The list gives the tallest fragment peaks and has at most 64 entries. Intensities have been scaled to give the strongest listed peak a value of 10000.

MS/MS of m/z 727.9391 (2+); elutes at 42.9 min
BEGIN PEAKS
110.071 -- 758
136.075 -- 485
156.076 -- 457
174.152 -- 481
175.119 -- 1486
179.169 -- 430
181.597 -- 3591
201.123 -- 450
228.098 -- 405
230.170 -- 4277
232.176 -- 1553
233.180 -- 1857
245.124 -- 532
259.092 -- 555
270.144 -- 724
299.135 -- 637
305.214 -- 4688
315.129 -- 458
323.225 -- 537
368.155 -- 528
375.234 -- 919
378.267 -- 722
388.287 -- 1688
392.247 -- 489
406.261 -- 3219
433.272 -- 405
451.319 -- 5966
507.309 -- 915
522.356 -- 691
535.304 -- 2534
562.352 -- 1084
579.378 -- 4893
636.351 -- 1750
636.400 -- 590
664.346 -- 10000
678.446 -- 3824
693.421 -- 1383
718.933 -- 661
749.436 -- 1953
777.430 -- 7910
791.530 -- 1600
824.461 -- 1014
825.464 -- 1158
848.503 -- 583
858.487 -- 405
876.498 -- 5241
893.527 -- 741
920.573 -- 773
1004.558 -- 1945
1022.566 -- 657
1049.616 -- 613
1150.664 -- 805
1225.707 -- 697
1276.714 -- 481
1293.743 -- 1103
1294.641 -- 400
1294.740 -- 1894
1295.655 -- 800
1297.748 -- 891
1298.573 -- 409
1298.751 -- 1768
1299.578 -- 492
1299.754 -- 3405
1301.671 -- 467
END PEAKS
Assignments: 259.09 is EE internal, 305.21 is intact tag, 378.27 is a1, 406.26 is b1, 451.32 is y1, 507.31 is a2, 535.30 is b2, 562.35 is y2-NH3, 579.38 is y2, 636.35 is a3, 664.35 is b3, 678.45 is y3, 718.93 is prec-H2O++, 749.44 is a4, 777.43 is b4, 791.53 is y4, 848.50 is a5, 858.49 is b5-H2O, 876.50 is b5, 920.57 is y5, 1004.56 is b6, 1049.62 is y6
Potential peptides: {"[TMTpro]-TEEIVQK[TMTpro]": "high, 99%"}
Molecular formula: C52[13C]14H113N11[15N]4O20 | Matched intensity: 59% | Cleavages seen: 6 of 6 | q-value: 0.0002 | Precursor neutral mass: 1453.864 Da | Residues the ladder does not order: none

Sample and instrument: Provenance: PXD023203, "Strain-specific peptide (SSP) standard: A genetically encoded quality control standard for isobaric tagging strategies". Sample organism: Mus musculus. The sample: material: liver; mixed channels: liver from 8 mouse strains (129S1/SvImJ, A/J, C57BL/6J, CAST/EiJ, NOD/ShiLtJ, NZO/HlLtJ, PWK/PhJ, WSB/EiJ). Protein cleavage by trypsin. Mass spectrometer Orbitrap Eclipse, fragmentation HCD.